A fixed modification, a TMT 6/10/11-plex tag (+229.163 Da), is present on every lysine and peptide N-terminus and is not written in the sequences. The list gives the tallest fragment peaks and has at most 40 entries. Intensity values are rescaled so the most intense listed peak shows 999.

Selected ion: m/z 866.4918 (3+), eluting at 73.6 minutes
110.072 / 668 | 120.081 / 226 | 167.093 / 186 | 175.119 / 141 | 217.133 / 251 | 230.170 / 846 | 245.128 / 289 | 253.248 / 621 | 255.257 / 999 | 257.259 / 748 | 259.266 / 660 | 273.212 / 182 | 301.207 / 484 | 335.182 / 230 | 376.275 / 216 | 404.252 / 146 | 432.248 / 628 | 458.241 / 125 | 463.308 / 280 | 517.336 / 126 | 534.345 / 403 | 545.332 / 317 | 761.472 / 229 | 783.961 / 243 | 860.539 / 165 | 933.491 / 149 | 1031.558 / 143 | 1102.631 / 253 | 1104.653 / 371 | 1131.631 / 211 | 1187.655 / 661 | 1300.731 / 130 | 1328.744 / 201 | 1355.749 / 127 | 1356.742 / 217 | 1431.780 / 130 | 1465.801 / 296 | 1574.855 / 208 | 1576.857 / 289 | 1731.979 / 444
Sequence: RP[Oxidation]GVMFVVPAGHPFVNIASK, probability 35%; RPGVM[Oxidation]FVVPAGHPFVNIASK, probability 30%; RPGVMFVVPAGH[Oxidation]PFVNIASK, probability 5%; something else, probability 30%
These differ only in where the modification sits.
Assigned peaks (top candidate): {"H immonium": 110.072, "F immonium": 120.081, "intact tag": 230.170, "y1": 376.275, "internal PFVN": 458.241, "y2": 463.308, "y3": 534.345, "y5": 761.472, "y6": 860.539, "y8": 1104.653}

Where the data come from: Sample: Lathyrus oleraceus subsp. oleraceus. Sample details: material: seed protein isolate. Digestion of the proteins employed trypsin. Spectrometer: Q Exactive.